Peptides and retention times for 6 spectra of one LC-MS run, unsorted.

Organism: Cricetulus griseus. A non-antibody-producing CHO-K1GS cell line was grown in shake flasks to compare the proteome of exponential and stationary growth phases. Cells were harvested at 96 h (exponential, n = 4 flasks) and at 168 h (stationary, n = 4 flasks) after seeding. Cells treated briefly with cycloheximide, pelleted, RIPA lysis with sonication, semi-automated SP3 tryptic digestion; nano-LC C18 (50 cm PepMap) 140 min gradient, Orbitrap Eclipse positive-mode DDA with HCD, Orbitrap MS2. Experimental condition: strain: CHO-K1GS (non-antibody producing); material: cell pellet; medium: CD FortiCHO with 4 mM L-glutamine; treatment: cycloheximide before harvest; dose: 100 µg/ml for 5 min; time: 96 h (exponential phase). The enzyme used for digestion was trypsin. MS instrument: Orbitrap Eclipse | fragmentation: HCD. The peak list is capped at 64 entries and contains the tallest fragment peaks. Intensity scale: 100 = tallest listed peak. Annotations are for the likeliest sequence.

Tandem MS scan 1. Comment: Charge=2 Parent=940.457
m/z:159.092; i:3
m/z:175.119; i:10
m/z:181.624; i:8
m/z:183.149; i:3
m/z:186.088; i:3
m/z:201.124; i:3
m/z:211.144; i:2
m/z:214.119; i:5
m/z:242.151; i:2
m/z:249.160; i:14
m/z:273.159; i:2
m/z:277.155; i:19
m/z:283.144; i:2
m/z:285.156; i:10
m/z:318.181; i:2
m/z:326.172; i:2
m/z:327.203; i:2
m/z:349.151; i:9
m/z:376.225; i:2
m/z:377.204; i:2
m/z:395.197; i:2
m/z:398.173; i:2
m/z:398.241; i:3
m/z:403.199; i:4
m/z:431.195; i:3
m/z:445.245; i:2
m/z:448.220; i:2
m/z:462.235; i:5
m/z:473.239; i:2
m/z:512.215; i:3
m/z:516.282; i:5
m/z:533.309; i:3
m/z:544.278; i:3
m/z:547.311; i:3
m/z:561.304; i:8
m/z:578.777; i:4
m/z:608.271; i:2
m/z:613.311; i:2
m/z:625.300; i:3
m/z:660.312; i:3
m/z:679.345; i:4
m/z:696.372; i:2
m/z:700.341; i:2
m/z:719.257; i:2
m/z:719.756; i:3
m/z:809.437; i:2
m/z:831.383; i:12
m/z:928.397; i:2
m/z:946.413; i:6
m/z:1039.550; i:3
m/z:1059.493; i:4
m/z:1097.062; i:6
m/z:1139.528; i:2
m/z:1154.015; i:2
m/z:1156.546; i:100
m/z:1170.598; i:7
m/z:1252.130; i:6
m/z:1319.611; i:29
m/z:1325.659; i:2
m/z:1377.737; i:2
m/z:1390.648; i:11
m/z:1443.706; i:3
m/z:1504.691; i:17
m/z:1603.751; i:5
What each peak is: [(175.119, "y(1)+"), (183.149, "internal PL-CO"), (186.088, "internal NA"), (211.144, "internal PL"), (214.119, "internal VN"), (249.160, "a(2)+"), (277.155, "b(2)+"), (285.156, "internal VNA"), (326.172, "internal PLD"), (327.203, "internal LVN"), (349.151, "internal NAY"), (376.225, "b(3)+"), (398.241, "internal LVNA"), (445.245, "internal AYPL"), (448.220, "internal VNAY"), (473.239, "b(4)-NH3+"), (533.309, "a(5)+"), (544.278, "b(5)-NH3+"), (561.304, "b(5)+"), (578.777, "y(9)++"), (613.311, "y(4)+"), (660.312, "y(10)++"), (700.341, "y(5)+"), (831.383, "y(6)+"), (928.397, "y(7)-H2O+"), (946.413, "y(7)+"), (1059.493, "y(8)+"), (1139.528, "y(9)-NH3+"), (1156.546, "y(9)+"), (1319.611, "y(10)+"), (1390.648, "y(11)+"), (1504.691, "y(12)+"), (1603.751, "y(13)+")]
First choice: YLVNAYPLDMSQYFR
Probability: 99%
RT: 102.0 min

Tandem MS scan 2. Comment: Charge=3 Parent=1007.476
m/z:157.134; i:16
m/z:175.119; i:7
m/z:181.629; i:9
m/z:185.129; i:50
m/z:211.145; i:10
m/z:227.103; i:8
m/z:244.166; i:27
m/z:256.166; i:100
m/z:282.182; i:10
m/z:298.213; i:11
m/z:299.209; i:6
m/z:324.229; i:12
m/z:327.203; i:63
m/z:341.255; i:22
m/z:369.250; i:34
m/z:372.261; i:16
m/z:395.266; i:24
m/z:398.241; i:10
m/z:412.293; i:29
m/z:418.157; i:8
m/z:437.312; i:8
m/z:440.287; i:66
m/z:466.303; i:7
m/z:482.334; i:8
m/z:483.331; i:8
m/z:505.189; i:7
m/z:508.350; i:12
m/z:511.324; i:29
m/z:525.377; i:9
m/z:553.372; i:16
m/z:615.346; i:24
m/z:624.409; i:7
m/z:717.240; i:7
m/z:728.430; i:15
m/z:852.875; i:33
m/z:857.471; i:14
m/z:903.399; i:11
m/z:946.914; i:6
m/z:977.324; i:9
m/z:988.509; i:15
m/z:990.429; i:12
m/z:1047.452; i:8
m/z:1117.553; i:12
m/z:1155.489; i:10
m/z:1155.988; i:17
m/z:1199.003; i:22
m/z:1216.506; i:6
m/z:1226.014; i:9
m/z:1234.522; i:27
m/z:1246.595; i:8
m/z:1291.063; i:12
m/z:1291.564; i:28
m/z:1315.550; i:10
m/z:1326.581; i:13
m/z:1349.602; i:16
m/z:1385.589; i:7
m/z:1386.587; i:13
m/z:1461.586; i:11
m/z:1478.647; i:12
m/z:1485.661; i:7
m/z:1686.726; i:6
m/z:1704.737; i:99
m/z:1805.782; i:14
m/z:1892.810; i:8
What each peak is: [(157.134, "a(2)+"), (185.129, "b(2)+"), (227.103, "internal PE"), (244.166, "y(2)+"), (256.166, "b(3)+"), (298.213, "internal LAL"), (327.203, "internal AALA"), (341.255, "a(4)+"), (369.250, "b(4)+"), (372.261, "y(3)+"), (412.293, "a(5)+"), (418.157, "internal SSEN"), (440.287, "b(5)+"), (525.377, "a(6)+"), (553.372, "b(6)+"), (615.346, "y(5)+"), (624.409, "b(7)+"), (717.240, "internal PEECEE"), (728.430, "y(6)+"), (852.875, "y(14)++"), (857.471, "y(7)+"), (903.399, "y(15)++"), (946.914, "y(16)++"), (988.509, "y(8)+"), (990.429, "y(17)++"), (1047.452, "y(18)++"), (1117.553, "y(9)+"), (1155.489, "y(20)++"), (1155.988, "y(20)++ isotope"), (1199.003, "y(21)++"), (1226.014, "y(22)-NH3++"), (1234.522, "y(22)++"), (1246.595, "y(10)+"), (1291.063, "y(23)++"), (1291.564, "y(23)++ isotope"), (1326.581, "y(24)++"), (1349.602, "y(11)+"), (1478.647, "y(12)+"), (1686.726, "y(14)-H2O+"), (1704.737, "y(14)+"), (1805.782, "y(15)+"), (1892.810, "y(16)+")]
First choice: LAALALASSENSSTPEECEEMEINEKPK
Probability: 99%
RT: 69.4 min

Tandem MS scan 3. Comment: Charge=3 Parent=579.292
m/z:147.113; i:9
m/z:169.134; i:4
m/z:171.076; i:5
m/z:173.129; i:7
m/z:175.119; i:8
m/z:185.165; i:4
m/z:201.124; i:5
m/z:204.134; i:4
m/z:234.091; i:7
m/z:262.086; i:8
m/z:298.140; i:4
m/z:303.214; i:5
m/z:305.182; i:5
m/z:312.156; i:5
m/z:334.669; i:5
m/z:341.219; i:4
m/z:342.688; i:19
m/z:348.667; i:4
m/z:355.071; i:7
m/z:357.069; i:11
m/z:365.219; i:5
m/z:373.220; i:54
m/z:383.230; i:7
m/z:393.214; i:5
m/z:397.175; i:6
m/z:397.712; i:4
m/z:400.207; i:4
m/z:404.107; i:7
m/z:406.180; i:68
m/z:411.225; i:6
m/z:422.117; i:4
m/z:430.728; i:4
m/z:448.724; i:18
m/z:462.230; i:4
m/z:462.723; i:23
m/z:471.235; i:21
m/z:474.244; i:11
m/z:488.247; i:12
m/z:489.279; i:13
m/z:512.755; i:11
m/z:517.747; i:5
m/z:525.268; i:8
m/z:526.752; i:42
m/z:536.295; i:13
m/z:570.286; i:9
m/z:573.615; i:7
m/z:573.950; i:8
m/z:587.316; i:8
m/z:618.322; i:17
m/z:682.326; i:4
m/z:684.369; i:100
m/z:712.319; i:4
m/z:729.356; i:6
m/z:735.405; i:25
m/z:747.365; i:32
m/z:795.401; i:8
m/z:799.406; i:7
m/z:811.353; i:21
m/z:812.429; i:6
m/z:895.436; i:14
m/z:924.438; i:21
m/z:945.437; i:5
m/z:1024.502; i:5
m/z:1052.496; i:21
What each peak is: [(175.119, "y(1)+"), (312.156, "internal PVD"), (342.688, "y(6)++"), (348.667, "b(5)++"), (373.220, "y(3)+"), (397.175, "b(6)-H2O++"), (397.712, "y(7)-H2O++"), (406.180, "b(6)++"), (462.723, "b(7)++"), (488.247, "y(4)+"), (517.747, "b(8)-H2O++"), (526.752, "b(8)++"), (536.295, "b(4)+"), (570.286, "y(5)-NH3+"), (573.615, "p-NH3+++"), (573.950, "p-NH3+++ isotope"), (587.316, "y(5)+"), (682.326, "b(11)++"), (684.369, "y(6)+"), (795.401, "y(7)-NH3+"), (811.353, "b(6)+"), (812.429, "y(7)+"), (924.438, "b(7)+"), (1024.502, "a(8)+"), (1052.496, "b(8)+")]
First choice: ERIHC[Carbamidomethyl]DLQPVDPTR
Probability: 99%
RT: 32.8 min

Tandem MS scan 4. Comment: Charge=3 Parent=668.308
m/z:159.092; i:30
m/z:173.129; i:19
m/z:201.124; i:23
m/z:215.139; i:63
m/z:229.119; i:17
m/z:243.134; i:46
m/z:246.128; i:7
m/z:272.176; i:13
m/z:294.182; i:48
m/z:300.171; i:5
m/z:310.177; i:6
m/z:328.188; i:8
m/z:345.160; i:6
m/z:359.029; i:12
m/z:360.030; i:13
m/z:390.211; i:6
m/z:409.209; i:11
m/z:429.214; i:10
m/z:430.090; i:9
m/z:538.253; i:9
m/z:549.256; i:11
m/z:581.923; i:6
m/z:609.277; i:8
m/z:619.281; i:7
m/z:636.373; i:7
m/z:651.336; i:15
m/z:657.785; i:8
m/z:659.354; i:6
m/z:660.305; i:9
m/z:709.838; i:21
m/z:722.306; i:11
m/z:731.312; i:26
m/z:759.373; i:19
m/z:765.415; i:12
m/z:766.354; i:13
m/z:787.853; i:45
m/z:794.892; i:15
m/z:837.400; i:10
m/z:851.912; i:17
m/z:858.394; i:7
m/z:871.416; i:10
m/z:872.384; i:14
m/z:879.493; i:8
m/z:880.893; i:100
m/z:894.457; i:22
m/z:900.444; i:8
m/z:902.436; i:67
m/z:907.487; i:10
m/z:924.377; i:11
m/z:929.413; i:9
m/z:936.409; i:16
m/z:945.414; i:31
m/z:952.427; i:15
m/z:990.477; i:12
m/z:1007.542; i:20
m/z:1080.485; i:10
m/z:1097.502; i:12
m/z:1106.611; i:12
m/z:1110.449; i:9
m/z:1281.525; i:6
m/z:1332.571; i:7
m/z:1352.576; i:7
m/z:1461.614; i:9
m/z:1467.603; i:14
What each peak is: [(159.092, "immonium W"), (201.124, "internal DI-CO"), (215.139, "a(2)+"), (229.119, "internal DI"), (243.134, "b(2)+"), (272.176, "internal WL-CO"), (294.182, "y(2)+"), (300.171, "internal WL"), (409.209, "y(3)+"), (429.214, "b(3)+"), (538.253, "y(4)+"), (609.277, "y(10)++"), (619.281, "b(10)++"), (651.336, "y(5)+"), (657.785, "y(11)-H2O++"), (722.306, "y(12)-H2O++"), (731.312, "y(12)++"), (787.853, "y(13)++"), (837.400, "y(7)+"), (872.384, "y(14)-NH3++"), (880.893, "y(14)++"), (936.409, "y(15)-H2O++"), (945.414, "y(15)++"), (952.427, "y(8)+"), (1080.485, "y(9)+"), (1332.571, "y(11)+"), (1352.576, "b(11)+"), (1461.614, "y(12)+")]
First choice: IEWLES[Formyl]HQDADIEDFK
Probability: 90%
RT: 74.0 min

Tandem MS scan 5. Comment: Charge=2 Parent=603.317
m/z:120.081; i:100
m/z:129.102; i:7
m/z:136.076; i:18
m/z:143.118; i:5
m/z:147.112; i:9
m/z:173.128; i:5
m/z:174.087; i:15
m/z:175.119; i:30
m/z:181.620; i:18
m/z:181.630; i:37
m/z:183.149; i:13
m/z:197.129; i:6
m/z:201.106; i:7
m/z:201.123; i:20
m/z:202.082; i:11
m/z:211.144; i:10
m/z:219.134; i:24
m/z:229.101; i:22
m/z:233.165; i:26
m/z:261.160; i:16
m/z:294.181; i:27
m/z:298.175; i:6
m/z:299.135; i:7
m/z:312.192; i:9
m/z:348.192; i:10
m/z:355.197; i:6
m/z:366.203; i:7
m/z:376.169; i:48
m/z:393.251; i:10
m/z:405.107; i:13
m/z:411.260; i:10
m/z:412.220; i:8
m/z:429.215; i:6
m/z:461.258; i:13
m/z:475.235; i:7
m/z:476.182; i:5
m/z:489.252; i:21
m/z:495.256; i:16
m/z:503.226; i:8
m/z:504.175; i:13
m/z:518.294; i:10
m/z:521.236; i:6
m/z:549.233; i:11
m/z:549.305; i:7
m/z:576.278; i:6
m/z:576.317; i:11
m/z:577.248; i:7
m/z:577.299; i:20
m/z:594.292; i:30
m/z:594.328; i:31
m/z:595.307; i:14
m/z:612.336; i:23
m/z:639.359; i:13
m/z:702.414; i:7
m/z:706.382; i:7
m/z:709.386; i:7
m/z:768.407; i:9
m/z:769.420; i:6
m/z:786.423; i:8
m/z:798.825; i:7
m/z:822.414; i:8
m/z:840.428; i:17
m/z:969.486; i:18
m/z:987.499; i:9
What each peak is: [(120.081, "immonium F"), (174.087, "a(2)+"), (183.149, "internal PL-CO"), (197.129, "internal VP"), (201.106, "internal PM-CO"), (201.123, "y(2)-H2O+"), (202.082, "b(2)+"), (211.144, "internal PL"), (219.134, "y(2)+"), (229.101, "internal PM"), (233.165, "internal FL-CO"), (261.160, "internal FL"), (294.181, "internal PLT-H2O"), (298.175, "internal SPL"), (299.135, "b(3)+"), (312.192, "internal PLT"), (348.192, "y(3)-H2O+"), (366.203, "y(3)+"), (376.169, "internal PMF"), (411.260, "internal PLTV"), (412.220, "b(4)+"), (429.215, "internal TVPM"), (475.235, "internal VPMF"), (489.252, "internal PMFL"), (495.256, "b(5)-H2O+"), (594.292, "y(5)+"), (594.328, "b(6)-H2O+"), (595.307, "b(6)-NH3+"), (612.336, "b(6)+"), (709.386, "b(7)+"), (822.414, "b(8)-H2O+"), (840.428, "b(8)+"), (969.486, "b(9)-H2O+"), (987.499, "b(9)+")]
First choice: NSPLTVPMFLS
Probability: 99%
RT: 109.2 min

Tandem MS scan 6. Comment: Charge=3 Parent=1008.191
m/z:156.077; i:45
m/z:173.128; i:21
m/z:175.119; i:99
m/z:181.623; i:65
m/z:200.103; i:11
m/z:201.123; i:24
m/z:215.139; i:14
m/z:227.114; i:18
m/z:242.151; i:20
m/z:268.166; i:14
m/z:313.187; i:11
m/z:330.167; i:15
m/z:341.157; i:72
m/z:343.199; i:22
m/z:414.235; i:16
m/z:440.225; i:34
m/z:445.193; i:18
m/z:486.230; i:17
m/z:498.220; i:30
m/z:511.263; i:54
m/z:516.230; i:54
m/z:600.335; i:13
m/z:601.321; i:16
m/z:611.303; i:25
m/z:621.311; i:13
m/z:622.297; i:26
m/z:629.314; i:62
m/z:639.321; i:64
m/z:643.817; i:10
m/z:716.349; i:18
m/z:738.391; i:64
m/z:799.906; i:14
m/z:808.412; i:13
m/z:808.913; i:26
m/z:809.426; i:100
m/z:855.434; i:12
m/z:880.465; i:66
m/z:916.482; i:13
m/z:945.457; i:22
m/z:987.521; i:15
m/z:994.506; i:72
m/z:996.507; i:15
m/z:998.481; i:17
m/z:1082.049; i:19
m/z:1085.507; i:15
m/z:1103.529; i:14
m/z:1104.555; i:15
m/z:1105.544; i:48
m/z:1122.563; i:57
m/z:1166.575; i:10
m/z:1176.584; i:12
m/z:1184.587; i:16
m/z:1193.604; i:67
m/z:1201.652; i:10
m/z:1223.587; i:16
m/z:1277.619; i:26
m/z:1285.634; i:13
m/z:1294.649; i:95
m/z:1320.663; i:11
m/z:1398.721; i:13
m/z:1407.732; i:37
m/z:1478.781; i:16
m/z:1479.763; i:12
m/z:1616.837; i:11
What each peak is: [(156.077, "y(1)+"), (173.128, "a(2)+"), (200.103, "internal QA"), (201.123, "b(2)+"), (215.139, "internal TL"), (227.114, "y(2)+"), (242.151, "internal LQ"), (313.187, "internal LQA"), (330.167, "b(3)+"), (341.157, "y(3)+"), (343.199, "internal TLQ"), (414.235, "internal TLQA"), (440.225, "y(4)+"), (445.193, "b(4)+"), (498.220, "b(5)-H2O+"), (511.263, "y(5)+"), (516.230, "b(5)+"), (601.321, "a(6)+"), (611.303, "b(6)-H2O+"), (622.297, "y(6)-NH3+"), (629.314, "b(6)+"), (639.321, "y(6)+"), (716.349, "b(7)+"), (738.391, "y(7)+"), (809.426, "y(8)+"), (880.465, "y(9)+"), (945.457, "b(9)+"), (994.506, "y(10)+"), (998.481, "b(10)-H2O+"), (1085.507, "b(11)-H2O+"), (1103.529, "b(11)+"), (1105.544, "y(11)-NH3+"), (1122.563, "y(11)+"), (1176.584, "y(12)-NH3+"), (1184.587, "b(12)-H2O+"), (1193.604, "y(12)+"), (1277.619, "y(13)-NH3+"), (1285.634, "b(13)-H2O+"), (1294.649, "y(13)+"), (1398.721, "b(14)-H2O+"), (1407.732, "y(14)+"), (1478.781, "y(15)+")]
First choice: SLEDALSQTASVTLQAITAQNAAVQAVNAH
Probability: 99%
RT: 119.0 min